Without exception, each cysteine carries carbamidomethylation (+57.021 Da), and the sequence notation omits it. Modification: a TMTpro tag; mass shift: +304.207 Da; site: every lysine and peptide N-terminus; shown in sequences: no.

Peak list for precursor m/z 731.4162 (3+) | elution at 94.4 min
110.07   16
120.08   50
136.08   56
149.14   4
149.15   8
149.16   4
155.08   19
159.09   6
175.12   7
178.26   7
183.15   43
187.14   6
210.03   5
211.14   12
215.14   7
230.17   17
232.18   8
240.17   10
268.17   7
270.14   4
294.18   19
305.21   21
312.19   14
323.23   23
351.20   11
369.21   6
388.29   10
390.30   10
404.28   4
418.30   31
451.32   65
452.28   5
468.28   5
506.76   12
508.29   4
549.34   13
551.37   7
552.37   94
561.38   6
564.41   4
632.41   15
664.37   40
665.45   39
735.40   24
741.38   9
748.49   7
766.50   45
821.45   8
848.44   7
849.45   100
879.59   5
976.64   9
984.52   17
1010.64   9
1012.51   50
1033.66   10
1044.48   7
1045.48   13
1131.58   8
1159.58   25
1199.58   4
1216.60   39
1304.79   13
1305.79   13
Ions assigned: b5 849.45 | y2 552.37 | y1 451.32 | imm Y 136.08 | imm F 120.08 | b6 1012.51 | y4 766.50 | internal PI-CO 183.15 | b3 664.37 | b8 1216.60 | y3 665.45 | b1 418.30 | b7 1159.58 | b4 735.40 | tag ion 305.21 | internal PIT-H2O 294.18 | internal GP 155.08 | a6 984.52 | internal PIT 312.19 | b2 549.34 | internal PI 211.14 | y7 1033.66 | a1 390.30 | y6 976.64 | a7 1131.58 | a5 821.45 | internal GPI 268.17 | y4-H2O 748.49 | internal IT 215.14 | internal IT-CO 187.14 | internal GPIT 369.21 | y5 879.59 | b8-NH3 1199.58
Sequence: IMDANYFGPITLTK - 99%
Molecular formula: C89[13C]14H164N18[15N]4O27S
Theoretical neutral mass: 2191.2208 Da
Precursor mass error: +2.7 ppm
Matched intensity: 77%
Precursor neutral mass: 2191.227 Da
Residues whose order the peaks leave open: none

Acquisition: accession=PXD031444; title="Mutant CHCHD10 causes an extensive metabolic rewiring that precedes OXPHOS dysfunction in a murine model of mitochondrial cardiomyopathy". Sampled organism(s): Mus musculus. Recorded for this sample: material: heart. Proteins were cut into peptides with trypsin. Fragment spectra were generated by HCD and measured on Orbitrap Fusion Lumos.